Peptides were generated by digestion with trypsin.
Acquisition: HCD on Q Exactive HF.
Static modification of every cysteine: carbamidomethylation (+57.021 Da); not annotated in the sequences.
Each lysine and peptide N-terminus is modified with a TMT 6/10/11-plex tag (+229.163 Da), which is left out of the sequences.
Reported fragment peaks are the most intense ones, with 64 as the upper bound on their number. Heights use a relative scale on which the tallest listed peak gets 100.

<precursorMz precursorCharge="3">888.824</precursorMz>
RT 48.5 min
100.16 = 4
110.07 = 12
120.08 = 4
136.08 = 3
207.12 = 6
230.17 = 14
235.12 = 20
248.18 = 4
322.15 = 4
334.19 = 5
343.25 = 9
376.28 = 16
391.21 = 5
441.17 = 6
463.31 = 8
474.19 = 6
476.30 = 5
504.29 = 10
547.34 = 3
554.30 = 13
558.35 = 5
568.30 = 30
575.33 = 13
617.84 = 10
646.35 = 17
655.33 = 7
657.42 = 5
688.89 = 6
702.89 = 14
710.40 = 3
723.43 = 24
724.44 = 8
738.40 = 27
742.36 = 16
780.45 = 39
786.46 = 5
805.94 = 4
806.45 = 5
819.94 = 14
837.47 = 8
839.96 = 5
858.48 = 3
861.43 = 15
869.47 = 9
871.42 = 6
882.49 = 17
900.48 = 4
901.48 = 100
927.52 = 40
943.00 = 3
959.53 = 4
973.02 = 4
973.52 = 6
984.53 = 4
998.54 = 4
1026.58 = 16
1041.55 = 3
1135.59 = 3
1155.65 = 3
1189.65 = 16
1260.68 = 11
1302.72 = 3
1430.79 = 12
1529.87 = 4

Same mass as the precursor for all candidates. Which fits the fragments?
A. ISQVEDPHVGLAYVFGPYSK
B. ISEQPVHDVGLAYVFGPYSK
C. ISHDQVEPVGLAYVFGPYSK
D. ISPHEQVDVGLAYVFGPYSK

Option: A; peptide: ISQVEDPHVGLAYVFGPYSK.

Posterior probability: 99%
Ion assignments: 110.07: imm(H) | 120.08: imm(F) | 136.08: imm(Y) | 207.12: int PH-CO | 230.17: cleaved tag | 235.12: int PH | 334.19: int PHV | 343.25: b1 | 376.28: y1 | 391.21: int PHVG | 463.31: y2 | 504.29: int PHVGL | 558.35: b3 | 568.30: b8++ | 575.33: int PHVGLA | 617.84: b9++ | 646.35: b10++ | 657.42: b4 | 702.89: b11++ | 723.43: y4 | 738.40: b12++ | 780.45: y5 | 786.46: b5 | 819.94: b13++ | 869.47: b14++ | 882.49: y14++ | 901.48: b6 | 927.52: y6 | 943.00: b15++ | 998.54: b7 | 1026.58: y7 | 1135.59: b8 | 1189.65: y8 | 1260.68: y9 | 1430.79: y11 | 1529.87: y12